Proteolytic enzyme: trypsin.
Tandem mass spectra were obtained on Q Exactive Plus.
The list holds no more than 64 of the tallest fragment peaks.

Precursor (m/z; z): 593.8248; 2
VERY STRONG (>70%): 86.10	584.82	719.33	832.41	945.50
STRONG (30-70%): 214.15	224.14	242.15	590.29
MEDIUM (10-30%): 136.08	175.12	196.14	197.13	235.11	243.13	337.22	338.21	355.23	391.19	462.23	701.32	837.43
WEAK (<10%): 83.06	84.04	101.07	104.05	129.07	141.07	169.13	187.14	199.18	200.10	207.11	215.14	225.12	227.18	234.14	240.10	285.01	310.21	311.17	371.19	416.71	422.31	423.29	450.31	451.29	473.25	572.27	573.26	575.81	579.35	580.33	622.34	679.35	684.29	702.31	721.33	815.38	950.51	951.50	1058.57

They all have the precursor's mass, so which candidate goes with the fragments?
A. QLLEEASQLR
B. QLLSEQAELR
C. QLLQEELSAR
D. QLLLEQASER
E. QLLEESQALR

Which one? D, QLLLEQASER.

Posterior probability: 99%
Assigned peaks:
- E-H2O immonium, 84.04
- L/I immonium, 86.10
- a1, 101.07
- y1, 175.12
- int LL-CO, 199.18
- int QA, 200.10
- a2, 214.15
- int LE-CO, 215.14
- b2-H2O, 224.14
- b2-NH3, 225.12
- int LL, 227.18
- b2, 242.15
- int LE, 243.13
- b3-H2O, 337.22
- b3-NH3, 338.21
- b3, 355.23
- int LEQ, 371.19
- y3, 391.19
- y7++, 416.71
- b4-H2O, 450.31
- b4-NH3, 451.29
- y4, 462.23
- y8++, 473.25
- y5-NH3, 573.26
- b5-H2O, 579.35
- b5-NH3, 580.33
- p-H2O++, 584.82
- y5, 590.29
- y6-H2O, 701.32
- y6-NH3, 702.31
- y6, 719.33
- y7-NH3, 815.38
- y7, 832.41
- y8, 945.50
- y9, 1058.57